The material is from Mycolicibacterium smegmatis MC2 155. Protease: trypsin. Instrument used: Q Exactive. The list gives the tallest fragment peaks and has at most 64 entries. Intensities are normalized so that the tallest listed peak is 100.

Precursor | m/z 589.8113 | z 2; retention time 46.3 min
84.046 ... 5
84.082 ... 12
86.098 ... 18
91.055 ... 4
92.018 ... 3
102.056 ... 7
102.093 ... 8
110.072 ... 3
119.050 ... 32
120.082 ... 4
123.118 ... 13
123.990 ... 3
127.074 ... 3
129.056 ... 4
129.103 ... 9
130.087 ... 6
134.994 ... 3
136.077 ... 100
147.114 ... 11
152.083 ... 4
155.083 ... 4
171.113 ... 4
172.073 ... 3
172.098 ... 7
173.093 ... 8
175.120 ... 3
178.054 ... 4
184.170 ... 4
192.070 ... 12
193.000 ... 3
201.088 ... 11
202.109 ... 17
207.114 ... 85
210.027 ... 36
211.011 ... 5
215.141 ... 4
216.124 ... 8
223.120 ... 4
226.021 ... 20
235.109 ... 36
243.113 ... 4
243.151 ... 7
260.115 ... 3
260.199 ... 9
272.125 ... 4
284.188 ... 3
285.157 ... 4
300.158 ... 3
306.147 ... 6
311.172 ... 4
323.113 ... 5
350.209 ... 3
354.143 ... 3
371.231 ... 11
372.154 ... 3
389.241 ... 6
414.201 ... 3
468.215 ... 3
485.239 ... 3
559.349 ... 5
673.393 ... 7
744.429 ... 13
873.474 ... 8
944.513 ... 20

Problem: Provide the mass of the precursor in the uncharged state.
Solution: 1177.608 Da, from (m/z − 1.00728) × 2.

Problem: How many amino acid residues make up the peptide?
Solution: Its length is 11 residues.

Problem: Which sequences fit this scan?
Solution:
1) AYAEANGIEIK (high)

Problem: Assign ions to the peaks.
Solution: y1 147.114; y2 260.199; y3 389.241; y5 559.349; y6 673.393; y7 744.429; y8 873.474; y9 944.513; b2 235.109; b3 306.147; y1-H2O 129.103; y1-NH3 130.087; y3-H2O 371.231; a2 207.114; GI internal 171.113; NG internal 172.073; AE-CO internal 173.093; AE internal 201.088; AEA internal 272.125; NGI internal 285.157; GIE internal 300.158; EANG internal 372.154; NGIE internal 414.201; E-H2O immonium 84.046; K-NH3 immonium 84.082; L/I immonium 86.098; E immonium 102.056; Y immonium 136.077

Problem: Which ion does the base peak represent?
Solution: At m/z 136.077 the ion is Y immonium, which denotes the immonium ion of tyrosine.

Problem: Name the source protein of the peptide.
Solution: Extracellular ligand-binding receptor (MSMEI_2907, I7G843), residues 207 to 217.